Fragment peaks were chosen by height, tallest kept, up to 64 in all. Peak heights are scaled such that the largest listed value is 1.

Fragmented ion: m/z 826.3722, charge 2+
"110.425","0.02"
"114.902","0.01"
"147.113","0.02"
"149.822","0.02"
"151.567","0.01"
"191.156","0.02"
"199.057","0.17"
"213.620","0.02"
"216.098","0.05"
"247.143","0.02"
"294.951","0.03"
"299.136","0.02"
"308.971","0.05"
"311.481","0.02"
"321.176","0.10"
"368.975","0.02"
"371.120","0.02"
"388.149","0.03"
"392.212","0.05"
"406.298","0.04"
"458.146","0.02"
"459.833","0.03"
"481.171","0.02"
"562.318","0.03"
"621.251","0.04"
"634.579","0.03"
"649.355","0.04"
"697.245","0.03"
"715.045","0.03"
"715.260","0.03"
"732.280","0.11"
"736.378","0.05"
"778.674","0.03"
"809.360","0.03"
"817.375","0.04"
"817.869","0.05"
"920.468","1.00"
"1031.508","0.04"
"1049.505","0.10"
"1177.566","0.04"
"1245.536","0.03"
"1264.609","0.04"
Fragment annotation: 147.113 is y1 +K, 321.176 is y3 +SS, 392.212 is y4 +A, 562.318 is y6 +GL, 649.355 is y7 +S, 736.378 is y8 +S, 920.468 is y10 +PS, 1049.505 is y11 +Q(deam), 1177.566 is y12 +Q, 1264.609 is y13 +S, 216.098 is b2 +TN, 388.149 is b4 +GD, 732.280 is b7 +SQQ(deam), 1031.508 is y11-H2O, 371.120 is b4-NH3, 458.146 is b5-NH3, 715.260 is b7-NH3, 817.375 is p-H2O++, 817.869 is p-NH3++
Interpretation: TNGDSQQ(deam)PSSSGLASSK (prob. 0.95)
Mods: deamidation on Q7
Precursor error: -2.1 ppm
Intensity explained: 72%
Bond coverage: 11 of 16
Protein: Nuclear pore complex protein Nup50 (NUP50, Q9UKX7)
Location: 133-149
Protein's organism: Homo sapiens
Observed mass: 1650.730 Da
Order not shown by the fragments: T1-N2, G3-D4, P8-S9, G12-L13

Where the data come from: Source species: Homo sapiens. Digestion enzyme: trypsin. Ions fragmented via HCD.